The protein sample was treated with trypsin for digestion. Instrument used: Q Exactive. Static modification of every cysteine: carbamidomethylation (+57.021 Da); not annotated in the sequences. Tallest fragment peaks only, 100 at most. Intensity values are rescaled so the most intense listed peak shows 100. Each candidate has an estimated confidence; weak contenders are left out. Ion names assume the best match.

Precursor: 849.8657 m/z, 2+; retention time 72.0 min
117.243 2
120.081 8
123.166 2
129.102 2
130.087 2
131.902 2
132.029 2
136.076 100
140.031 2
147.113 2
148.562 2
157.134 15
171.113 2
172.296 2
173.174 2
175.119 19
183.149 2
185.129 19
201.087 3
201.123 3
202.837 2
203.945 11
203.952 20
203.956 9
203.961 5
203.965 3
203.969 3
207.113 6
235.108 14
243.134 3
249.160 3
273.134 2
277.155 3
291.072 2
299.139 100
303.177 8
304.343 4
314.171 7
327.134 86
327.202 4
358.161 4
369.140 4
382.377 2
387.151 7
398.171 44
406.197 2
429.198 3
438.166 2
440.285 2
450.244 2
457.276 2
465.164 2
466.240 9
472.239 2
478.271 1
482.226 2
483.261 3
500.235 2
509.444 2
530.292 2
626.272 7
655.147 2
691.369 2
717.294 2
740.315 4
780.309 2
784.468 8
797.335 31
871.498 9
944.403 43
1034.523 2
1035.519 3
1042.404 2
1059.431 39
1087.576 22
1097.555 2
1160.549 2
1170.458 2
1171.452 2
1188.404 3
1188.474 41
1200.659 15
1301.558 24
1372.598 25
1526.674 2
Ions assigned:
* 120.081 = imm. F
* 136.076 = imm. Y
* 157.134 = internal AL-CO
* 175.119 = y1
* 185.129 = internal AL
* 207.113 = internal YA-CO
* 235.108 = internal YA
* 243.134 = internal LE
* 299.139 = a2
* 303.177 = y3
* 314.171 = internal ALE
* 327.134 = b2
* 358.161 = internal LED
* 398.171 = b3
* 429.198 = internal ALED
* 466.240 = y4
* 626.272 = y5
* 740.315 = y6
* 780.309 = y7-NH3
* 797.335 = y7
* 944.403 = y8
* 1042.404 = y9-NH3
* 1059.431 = y9
* 1170.458 = y10-H2O
* 1171.452 = y10-NH3
* 1188.474 = y10
* 1301.558 = y11
* 1372.598 = y12
Best match: YYALEDFGNCYGAR (very strong, 99%)
Modified residues: only the fixed ones
Chemical formula: C76H103N19O24S
Theoretical neutral mass: 1697.7144 Da
Share of listed intensity explained: 76%
Probable co-eluting peptide: EAADIISESPSALQLR/2 at m/z 850.45, with b2 201.087, b4 387.151, b5 500.235, y7 784.468, y8 871.498, y10 1087.576, y11 1200.659